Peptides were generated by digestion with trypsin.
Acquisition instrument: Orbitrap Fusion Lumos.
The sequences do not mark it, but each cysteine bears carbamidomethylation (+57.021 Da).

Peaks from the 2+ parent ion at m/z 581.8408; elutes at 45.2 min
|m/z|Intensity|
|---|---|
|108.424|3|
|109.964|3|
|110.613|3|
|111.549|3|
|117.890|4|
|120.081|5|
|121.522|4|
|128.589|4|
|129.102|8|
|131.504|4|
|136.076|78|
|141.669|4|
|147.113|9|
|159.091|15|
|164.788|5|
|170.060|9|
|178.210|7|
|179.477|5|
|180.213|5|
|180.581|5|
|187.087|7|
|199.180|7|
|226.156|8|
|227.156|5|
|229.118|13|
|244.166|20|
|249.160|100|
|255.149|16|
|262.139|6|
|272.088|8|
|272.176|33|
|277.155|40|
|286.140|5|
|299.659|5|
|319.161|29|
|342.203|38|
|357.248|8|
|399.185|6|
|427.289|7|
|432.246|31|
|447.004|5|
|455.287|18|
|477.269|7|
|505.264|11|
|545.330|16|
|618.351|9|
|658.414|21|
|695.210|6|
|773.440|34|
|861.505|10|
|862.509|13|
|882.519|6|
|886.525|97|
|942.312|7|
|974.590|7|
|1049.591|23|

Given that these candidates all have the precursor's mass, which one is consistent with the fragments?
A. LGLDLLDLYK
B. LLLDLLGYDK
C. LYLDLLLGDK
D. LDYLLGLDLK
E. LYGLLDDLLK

Which one? C, LYLDLLLGDK. The matched b and y ions number 2 for A, 4 for B, 12 for C, 7 for D and 4 for E.

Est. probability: 99%
Interpreted peaks: {"129.102": "y1-H2O", "136.076": "imm(Y)", "147.113": "y1", "229.118": "int(LD)", "249.160": "a2", "262.139": "y2", "277.155": "b2", "286.140": "int(LGD)", "319.161": "y3", "342.203": "int(LDL)", "432.246": "y4", "455.287": "int(LDLL)", "477.269": "a4", "505.264": "b4", "545.330": "y5", "618.351": "b5", "658.414": "y6", "773.440": "y7", "886.525": "y8", "1049.591": "y9"}